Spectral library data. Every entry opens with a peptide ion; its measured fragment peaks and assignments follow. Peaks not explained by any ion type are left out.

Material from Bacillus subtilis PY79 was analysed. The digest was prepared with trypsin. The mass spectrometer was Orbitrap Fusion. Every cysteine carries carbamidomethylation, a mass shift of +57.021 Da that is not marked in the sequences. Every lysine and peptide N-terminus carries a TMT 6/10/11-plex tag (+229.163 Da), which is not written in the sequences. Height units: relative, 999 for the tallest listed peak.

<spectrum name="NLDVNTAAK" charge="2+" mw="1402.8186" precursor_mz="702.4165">
<mz>230.171 316.219 344.214 376.277 429.304 447.315 457.299 518.352 572.326 619.400 671.395 733.443 785.438 832.512 858.490 868.475 886.485 939.512 947.538 957.523 1028.560 1060.623</mz>
<relInt>988 154 511 558 176 388 207 188 999 144 220 232 281 227 76 67 179 65 133 164 106 89</relInt>
<assignment>"intact tag" "a1" "b1" "y1" "a2" "y2" "b2" "y3" "b3" "y4" "b4" "y5" "b5" "y6" "a6" "b6-H2O" "b6" "b7-H2O" "y7" "b7" "b8" "y8"</assignment>
</spectrum>
Estimated confidence: 99%